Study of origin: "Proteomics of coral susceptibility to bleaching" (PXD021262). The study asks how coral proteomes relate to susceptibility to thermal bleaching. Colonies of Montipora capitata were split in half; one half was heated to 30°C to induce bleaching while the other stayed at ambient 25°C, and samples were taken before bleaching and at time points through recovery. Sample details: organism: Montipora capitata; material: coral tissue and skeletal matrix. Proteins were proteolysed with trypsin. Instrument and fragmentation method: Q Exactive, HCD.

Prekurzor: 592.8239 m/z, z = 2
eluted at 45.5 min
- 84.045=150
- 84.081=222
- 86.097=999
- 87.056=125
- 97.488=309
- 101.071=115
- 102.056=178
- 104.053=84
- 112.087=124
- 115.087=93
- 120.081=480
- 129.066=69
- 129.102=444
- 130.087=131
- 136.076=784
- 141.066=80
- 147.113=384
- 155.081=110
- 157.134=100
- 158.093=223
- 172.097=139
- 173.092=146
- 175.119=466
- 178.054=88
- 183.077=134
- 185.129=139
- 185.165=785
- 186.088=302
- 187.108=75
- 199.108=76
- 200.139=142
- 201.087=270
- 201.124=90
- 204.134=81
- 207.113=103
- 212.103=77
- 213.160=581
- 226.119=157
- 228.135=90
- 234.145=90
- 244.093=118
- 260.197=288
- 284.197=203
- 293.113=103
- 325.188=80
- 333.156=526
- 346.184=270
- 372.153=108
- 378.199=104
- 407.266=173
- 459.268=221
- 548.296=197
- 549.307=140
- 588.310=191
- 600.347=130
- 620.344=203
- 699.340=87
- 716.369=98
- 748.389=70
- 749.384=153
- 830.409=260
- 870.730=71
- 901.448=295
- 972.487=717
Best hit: not identified
Precursor neutral mass: 1183.633 Da